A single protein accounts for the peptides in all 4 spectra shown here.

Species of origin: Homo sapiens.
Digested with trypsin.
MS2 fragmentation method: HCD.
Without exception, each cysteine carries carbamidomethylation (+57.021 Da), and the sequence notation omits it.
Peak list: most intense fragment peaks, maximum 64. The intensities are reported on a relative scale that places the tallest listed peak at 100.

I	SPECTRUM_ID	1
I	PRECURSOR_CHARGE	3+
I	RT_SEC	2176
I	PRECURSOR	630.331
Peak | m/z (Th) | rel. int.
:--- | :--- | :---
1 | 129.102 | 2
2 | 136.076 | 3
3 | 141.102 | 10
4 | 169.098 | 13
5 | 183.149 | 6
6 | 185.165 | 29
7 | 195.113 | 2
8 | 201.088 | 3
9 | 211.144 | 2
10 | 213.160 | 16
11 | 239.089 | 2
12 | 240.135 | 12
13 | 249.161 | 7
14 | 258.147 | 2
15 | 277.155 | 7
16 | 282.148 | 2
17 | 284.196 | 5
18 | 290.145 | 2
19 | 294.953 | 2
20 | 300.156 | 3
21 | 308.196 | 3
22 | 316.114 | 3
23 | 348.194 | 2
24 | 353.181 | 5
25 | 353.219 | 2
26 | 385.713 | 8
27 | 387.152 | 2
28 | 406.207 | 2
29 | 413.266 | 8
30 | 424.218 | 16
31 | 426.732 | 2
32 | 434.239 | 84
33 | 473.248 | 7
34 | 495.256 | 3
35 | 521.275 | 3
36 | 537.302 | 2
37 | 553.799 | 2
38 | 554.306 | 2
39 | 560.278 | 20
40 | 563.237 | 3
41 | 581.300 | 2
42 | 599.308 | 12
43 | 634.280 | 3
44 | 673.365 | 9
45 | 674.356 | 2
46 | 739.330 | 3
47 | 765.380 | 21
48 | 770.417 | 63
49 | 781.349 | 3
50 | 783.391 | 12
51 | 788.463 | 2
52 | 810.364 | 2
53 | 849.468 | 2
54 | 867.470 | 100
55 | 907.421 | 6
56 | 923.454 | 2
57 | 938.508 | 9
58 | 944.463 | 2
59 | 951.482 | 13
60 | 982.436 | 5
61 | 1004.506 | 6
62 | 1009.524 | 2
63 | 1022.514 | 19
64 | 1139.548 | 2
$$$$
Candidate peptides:
1. LVAEDAPSPAAPPLSSGGPR (confidence 0.99)
Assignments: 867.470 (y9), 434.239 (y9²⁺), 770.417 (y8), 185.165 (a2), 765.380 (b8-H2O), 560.278 (y6), 1022.514 (b11), 213.160 (b2), 424.218 (internal PSPAA), 951.482 (b10), 169.098 (internal AP), 599.308 (b6), 783.391 (b8), 240.135 (internal PAA), 141.102 (internal AP-CO), 673.365 (y7), 938.508 (y10), 385.713 (y8²⁺), 473.248 (y5), 1004.506 (b11-H2O), 183.149 (internal PL-CO), 353.181 (internal APSP), 284.196 (b3), 316.114 (internal AED), 201.088 (internal AE), 521.275 (internal PSPAAP), 308.196 (internal PPL), 300.156 (internal VAE), 387.152 (internal AEDA), 282.148 (internal PSP), 554.306 (y12²⁺+i), 553.799 (y12²⁺), 195.113 (internal PP), 211.144 (internal PL)

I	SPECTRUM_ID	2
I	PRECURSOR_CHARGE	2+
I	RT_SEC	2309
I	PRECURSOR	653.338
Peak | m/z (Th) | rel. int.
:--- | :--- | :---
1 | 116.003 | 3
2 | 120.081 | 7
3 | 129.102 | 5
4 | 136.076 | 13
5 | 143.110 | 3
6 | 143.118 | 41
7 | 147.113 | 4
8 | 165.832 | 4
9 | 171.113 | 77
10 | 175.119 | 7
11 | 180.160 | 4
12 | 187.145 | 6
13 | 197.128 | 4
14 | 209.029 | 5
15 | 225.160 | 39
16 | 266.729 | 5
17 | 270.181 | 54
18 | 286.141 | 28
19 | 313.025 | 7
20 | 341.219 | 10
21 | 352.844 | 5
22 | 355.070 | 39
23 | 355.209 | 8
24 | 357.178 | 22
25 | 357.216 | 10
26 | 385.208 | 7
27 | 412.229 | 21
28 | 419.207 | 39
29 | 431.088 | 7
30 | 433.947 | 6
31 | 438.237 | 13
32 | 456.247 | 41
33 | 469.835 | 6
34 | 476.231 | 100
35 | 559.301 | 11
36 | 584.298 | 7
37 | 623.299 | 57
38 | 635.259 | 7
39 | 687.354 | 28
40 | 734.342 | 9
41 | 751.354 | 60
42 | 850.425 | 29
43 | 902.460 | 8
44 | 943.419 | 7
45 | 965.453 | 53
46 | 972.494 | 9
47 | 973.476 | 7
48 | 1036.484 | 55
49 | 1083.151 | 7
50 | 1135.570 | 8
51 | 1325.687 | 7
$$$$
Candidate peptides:
1. VAVADVQFGPM[Oxidation]R (confidence 0.99)
Assignments: 476.231 (y4), 171.113 (b2), 751.354 (y6), 623.299 (y5), 1036.484 (y9), 270.181 (b3), 965.453 (y8), 143.118 (a2), 456.247 (b5), 419.207 (y3), 850.425 (y7), 286.141 (internal VAD), 687.354 (y6-CH4SO), 357.178 (internal AVAD), 412.229 (y4-CH4SO), 438.237 (b5-H2O), 559.301 (y5-CH4SO), 341.219 (b4), 972.494 (y9-CH4SO), 1135.570 (y10), 355.209 (y3-CH4SO), 120.081 (imm. F), 175.119 (y1), 385.208 (internal VADV)

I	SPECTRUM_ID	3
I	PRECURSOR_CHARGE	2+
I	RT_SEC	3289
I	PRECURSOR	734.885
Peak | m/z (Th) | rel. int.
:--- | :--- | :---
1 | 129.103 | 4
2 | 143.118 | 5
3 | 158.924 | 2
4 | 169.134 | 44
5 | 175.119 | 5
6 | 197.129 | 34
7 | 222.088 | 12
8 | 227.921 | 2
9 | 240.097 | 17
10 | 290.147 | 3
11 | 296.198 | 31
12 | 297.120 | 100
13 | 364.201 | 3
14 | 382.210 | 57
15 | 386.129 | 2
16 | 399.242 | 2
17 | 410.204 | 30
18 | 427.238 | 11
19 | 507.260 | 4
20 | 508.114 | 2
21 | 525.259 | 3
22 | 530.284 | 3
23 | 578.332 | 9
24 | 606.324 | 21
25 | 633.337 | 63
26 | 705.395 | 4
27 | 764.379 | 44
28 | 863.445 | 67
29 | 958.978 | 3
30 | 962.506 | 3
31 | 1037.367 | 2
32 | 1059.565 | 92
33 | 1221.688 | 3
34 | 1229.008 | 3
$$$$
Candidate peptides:
1. [Gln->pyro-Glu]-QQGLPVVMPVFDR (confidence 0.99)
Assignments: 297.120 (b3), 1059.565 (y9), 863.445 (y7), 633.337 (y5), 382.210 (a4), 764.379 (y6), 169.134 (internal PV-CO), 197.129 (internal PV), 296.198 (internal PVV), 410.204 (b4), 606.324 (b6), 240.097 (b2), 222.088 (b2-H2O), 427.238 (internal PVVM), 578.332 (a6), 175.119 (y1), 705.395 (b7), 507.260 (b5), 962.506 (y8), 530.284 (y9²⁺), 290.147 (y2)

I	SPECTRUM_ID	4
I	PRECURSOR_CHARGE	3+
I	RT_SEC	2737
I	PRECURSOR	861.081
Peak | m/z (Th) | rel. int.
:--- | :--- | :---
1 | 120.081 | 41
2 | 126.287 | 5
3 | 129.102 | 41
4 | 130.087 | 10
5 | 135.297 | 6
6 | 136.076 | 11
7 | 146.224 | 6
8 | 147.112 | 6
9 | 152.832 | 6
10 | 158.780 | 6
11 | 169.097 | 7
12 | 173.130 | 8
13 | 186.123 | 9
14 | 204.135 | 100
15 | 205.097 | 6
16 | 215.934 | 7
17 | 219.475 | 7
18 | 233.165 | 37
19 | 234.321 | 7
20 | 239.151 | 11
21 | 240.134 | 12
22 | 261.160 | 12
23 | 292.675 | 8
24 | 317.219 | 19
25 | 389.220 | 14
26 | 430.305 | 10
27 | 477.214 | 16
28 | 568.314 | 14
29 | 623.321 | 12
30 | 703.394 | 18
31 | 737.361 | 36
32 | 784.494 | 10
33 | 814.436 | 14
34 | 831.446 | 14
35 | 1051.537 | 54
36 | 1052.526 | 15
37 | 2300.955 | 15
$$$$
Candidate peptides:
1. FIQYANPAFETTM[Oxidation]GYQSGELIGK (confidence 0.99)
Assignments: 204.135 (y2), 1051.537 (y10), 129.102 (y1-H2O), 120.081 (imm. F), 233.165 (a2), 737.361 (b6), 317.219 (y3), 703.394 (y7), 1052.526 (b9), 831.446 (y8), 389.220 (b3), 814.436 (y8-NH3), 261.160 (b2), 623.321 (b5), 136.076 (imm. Y), 430.305 (y4), 130.087 (y1-NH3), 186.123 (y2-H2O), 169.097 (internal PA), 147.112 (y1)

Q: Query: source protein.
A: High affinity cAMP-specific and IBMX-insensitive 3',5'-cyclic phosphodiesterase 8A (PDE8A, O60658).

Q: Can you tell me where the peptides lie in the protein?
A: LVAEDAPSPAAPPLSSGGPR (13-32), VAVADVQFGPMR (63-74), FIQYANPAFETTMGYQSGELIGK (236-258), QQGLPVVMPVFDR (757-769).

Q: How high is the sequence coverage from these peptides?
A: Coverage by residue: 68 of 829 (8%).